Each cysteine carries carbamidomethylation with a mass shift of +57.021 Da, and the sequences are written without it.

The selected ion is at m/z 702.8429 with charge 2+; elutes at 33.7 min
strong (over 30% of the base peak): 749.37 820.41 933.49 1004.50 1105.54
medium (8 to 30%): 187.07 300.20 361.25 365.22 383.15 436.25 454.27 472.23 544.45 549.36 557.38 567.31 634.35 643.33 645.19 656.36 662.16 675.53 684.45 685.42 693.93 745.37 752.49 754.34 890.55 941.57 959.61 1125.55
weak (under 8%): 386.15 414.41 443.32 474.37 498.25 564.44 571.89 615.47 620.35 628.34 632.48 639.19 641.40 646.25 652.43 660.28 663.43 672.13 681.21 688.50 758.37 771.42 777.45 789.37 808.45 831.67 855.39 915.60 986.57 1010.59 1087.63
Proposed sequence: EGLTALADCIGER
Probability: 99%
Modifications: only the fixed ones | Chemical formula: C57H97N17O22S | Theoretical neutral mass: 1403.6715 Da | Share of listed intensity explained: 61% | Bond coverage: 9 of 12 | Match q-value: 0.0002 | Precursor neutral mass: 1403.671 Da | Stretches of unproven order: E1-G2, G11-R13
Fragment annotation:
y3: 361.25
y4: 474.37
y5: 634.35
y6: 749.37
y7: 820.41
y8: 933.49
y9: 1004.50
y10: 1105.54
b2: 187.07
b3: 300.20
b5: 472.23
b7: 656.36
b8: 771.42
y8-18: 915.60
y9-18: 986.57
y10-18: 1087.63
y10-18^2: 544.45
b4-18: 383.15
b5-18: 454.27
b6-18: 567.31
a6: 557.38
precursor-18^2: 693.93

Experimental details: Recorded for this sample: run type: fraction series; organism: Candidatus Nanohaloarchaeum antarcticus with Halorubrum lacusprofundi (enrichment co-culture); material: cells (whole cell protein extract); extract: SDS-PAGE gel slice, in-gel trypsin digest; fraction: gel slice 95-175 kDa. Proteins were proteolysed with trypsin. Analysis was carried out on Orbitrap Fusion Lumos. MS2 resolution: low (0.5 m/z tolerance).